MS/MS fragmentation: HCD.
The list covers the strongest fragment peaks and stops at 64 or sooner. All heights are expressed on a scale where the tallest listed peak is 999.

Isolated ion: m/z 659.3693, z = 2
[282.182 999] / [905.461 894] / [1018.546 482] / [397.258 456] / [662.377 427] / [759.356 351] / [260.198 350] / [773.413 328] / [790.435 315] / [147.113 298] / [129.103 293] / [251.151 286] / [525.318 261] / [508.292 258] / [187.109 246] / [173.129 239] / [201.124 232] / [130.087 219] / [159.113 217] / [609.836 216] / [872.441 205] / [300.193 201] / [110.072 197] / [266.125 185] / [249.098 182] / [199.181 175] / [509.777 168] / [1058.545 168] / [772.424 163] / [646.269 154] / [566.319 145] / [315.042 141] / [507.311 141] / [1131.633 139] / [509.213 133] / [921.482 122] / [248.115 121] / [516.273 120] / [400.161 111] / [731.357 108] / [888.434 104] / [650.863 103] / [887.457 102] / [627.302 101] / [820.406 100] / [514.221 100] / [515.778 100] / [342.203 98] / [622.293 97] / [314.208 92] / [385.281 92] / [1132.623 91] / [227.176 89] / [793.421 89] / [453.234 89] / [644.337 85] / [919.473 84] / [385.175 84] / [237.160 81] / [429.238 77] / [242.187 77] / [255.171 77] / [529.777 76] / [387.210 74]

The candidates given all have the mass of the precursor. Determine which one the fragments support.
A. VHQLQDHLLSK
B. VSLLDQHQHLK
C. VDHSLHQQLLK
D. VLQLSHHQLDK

Option: B; peptide: VSLLDQHQHLK. Compare the matched b and y ions: 2 for A, 19 for B, 5 for C and 2 for D.

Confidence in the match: 99%
Fragment assignments: 282.182 = b(3)-H2O; 905.461 = y(7); 1018.546 = y(8); 397.258 = y(3); 662.377 = y(5); 260.198 = y(2); 773.413 = y(6)-NH3; 790.435 = y(6); 147.113 = y(1); 129.103 = y(1)-H2O; 251.151 = int HL; 525.318 = y(4); 508.292 = y(4)-NH3; 187.109 = b(2); 173.129 = int SL-CO; 201.124 = int SL; 130.087 = y(1)-NH3; 159.113 = a(2); 609.836 = y(10)²⁺; 300.193 = b(3); 110.072 = Imm-H; 266.125 = int QH; 199.181 = int LL-CO; 509.777 = y(8)²⁺; 1058.545 = b(9); 566.319 = y(9)²⁺; 1131.633 = y(9); 509.213 = int DQHQ; 921.482 = b(8); 516.273 = int HQHL; 888.434 = y(7)-NH3; 650.863 = precursor-NH3²⁺; 887.457 = y(7)-H2O; 342.203 = int LLD; 314.208 = int SLL; 227.176 = int LL; 793.421 = b(7); 453.234 = y(7)²⁺; 429.238 = int SLLD; 242.187 = y(2)-H2O; 529.777 = b(9)²⁺; 387.210 = y(6)-NH3²⁺